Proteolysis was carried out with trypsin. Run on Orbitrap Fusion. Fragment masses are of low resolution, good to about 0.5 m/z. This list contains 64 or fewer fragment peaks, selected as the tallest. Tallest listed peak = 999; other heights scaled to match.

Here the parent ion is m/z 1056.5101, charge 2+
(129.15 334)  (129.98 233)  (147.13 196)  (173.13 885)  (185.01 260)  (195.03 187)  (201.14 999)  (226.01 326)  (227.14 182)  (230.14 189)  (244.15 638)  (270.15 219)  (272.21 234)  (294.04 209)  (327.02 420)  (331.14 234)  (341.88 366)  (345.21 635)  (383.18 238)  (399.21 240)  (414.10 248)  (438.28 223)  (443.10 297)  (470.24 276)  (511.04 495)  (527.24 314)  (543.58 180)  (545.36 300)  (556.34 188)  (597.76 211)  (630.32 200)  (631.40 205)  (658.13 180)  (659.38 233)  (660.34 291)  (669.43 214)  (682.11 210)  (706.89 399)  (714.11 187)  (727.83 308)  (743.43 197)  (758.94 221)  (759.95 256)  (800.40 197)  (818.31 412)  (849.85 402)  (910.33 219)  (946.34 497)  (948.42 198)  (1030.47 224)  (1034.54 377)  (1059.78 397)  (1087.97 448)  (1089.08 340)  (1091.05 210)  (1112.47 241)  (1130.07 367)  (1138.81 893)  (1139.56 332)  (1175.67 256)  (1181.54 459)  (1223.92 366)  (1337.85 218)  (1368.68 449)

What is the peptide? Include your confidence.
SLAESGLSWFSESEEKTPK
Conf.: 99%

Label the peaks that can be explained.
201.14 (b2), 173.13 (a2), 244.15 (y2 or a3), 345.21 (y3), 1181.54 (y10), 818.31 (y7), 1034.54 (y9), 129.15 (y1-18), 527.24 (b6-18), 727.83 (y12^2+), 545.36 (b6), 470.24 (b5-18), 383.18 (b4-18), 272.21 (b3), 630.32 (a7), 800.40 (y7-18), 147.13 (y1)

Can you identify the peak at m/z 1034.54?
The identity of the m/z 1034.54 peak is y9: the last 9 residues (SESEEKTPK), charge 1+.

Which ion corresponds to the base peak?
Peak at m/z 201.14, assigned b2: the first 2 residues (SL), charge 1+.

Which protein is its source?
Neuron navigator 1 (Nav1, D4A5I4), residues 744 to 762 (other genes whose proteins hold it: 1).